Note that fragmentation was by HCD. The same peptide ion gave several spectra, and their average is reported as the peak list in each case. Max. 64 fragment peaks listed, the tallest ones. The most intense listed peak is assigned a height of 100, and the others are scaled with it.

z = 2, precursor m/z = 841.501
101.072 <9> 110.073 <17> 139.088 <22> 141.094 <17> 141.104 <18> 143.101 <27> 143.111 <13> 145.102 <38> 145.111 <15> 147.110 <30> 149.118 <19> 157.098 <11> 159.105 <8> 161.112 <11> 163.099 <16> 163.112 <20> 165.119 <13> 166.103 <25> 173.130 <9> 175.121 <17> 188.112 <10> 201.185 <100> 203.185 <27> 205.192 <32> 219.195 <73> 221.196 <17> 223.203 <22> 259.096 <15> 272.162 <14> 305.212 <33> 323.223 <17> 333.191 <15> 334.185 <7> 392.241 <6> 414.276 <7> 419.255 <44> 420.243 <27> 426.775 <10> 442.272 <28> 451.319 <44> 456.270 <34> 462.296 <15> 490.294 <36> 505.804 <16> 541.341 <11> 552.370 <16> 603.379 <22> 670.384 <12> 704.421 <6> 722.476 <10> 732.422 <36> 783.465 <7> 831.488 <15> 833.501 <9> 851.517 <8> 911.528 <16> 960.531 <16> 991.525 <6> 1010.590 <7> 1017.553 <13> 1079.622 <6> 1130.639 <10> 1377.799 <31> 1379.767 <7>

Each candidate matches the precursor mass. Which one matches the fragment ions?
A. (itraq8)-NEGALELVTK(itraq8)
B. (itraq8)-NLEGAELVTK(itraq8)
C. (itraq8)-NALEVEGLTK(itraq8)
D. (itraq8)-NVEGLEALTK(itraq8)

C, which is (itraq8)-NALEVEGLTK(itraq8). Matched b and y ions by option: 4 for A, 4 for B, 13 for C and 5 for D.

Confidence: almost certain, 99%
Assigned peaks: 451.319: y1, 552.370: y2, 722.476: y4, 851.517: y5, 1079.622: y7, 419.255: b1, 490.294: b2, 603.379: b3, 732.422: b4, 831.488: b5, 960.531: b6, 1017.553: b7, 1130.639: b8, 833.501: y5-H2O, 462.296: a2, 704.421: a4, 272.162: int GLT, 305.212: intact tag